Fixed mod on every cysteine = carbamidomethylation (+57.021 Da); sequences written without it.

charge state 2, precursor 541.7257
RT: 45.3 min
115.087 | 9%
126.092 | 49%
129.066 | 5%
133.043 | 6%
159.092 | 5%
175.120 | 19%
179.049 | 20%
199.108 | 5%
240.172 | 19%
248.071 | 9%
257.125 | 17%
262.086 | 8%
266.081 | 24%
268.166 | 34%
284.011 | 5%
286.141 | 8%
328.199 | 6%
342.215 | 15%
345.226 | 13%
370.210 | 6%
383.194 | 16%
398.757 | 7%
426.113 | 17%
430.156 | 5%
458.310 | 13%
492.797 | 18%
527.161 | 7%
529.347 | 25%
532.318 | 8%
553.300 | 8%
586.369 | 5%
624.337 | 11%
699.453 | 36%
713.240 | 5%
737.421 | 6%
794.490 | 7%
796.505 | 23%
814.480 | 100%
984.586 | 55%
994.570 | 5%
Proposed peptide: GAAGIWTCSC
Reliability: 0.99
Also possible: none
Modifications: only the fixed ones; Molecular formula: C44H67N13O15S2; Monoisotopic mass: 1081.4321 Da; Precursor error: +4.4 ppm; Matched intensity: 21%; Bond coverage: 7 of 9; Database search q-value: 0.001; Protein match: Large ribosomal subunit protein eL43A (RPL43A, P0CX25); Protein positions: 50-59; Observed mass: 1081.437 Da
Fragment assignments: 129.066: b2; 133.043: immonium C(cam); 159.092: immonium W; 179.049: y1; 248.071: y2-18; 257.125: b4; 266.081: y2; 342.215: a5; 370.210: b5; 426.113: y3; 527.161: y4; 713.240: y5

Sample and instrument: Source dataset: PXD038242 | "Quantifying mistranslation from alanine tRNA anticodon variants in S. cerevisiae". Sample source (organism): Saccharomyces cerevisiae. Conditions of this sample: material: cells; medium: medium lacking leucine and uracil. Proteolysis was carried out with trypsin. Mass spectrometer Orbitrap Eclipse, fragmentation HCD.